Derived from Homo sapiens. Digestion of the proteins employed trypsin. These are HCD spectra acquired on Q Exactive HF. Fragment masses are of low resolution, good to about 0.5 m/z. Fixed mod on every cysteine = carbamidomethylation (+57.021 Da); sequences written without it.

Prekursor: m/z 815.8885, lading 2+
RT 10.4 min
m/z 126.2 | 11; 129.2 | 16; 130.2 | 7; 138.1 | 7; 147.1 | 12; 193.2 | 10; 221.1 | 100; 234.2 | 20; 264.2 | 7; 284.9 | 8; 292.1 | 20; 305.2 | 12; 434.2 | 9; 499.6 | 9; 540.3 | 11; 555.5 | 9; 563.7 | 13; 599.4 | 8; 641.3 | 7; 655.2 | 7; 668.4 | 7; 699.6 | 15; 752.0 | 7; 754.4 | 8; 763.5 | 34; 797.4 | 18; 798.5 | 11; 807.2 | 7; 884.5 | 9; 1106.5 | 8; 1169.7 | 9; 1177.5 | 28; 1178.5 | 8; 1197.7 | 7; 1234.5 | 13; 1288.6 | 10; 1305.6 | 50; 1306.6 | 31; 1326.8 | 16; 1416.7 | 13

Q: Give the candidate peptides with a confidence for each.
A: RSPAQQESNQAEASK
Probability correct: 99%

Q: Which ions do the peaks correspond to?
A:
m/z 129.2: a1 or y1-H2O
m/z 147.1: y1
m/z 234.2: y2
m/z 305.2: y3
m/z 434.2: y4
m/z 540.3: b5
m/z 563.7: b10 2+
m/z 599.4: b11 2+
m/z 668.4: b6
m/z 699.6: b13 2+
m/z 797.4: b7
m/z 798.5: b7 isotope
m/z 807.2: precursor-H2O 2+
m/z 884.5: b8
m/z 1197.7: b11
m/z 1326.8: b12

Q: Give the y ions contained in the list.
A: y1, y2, y3 and y4.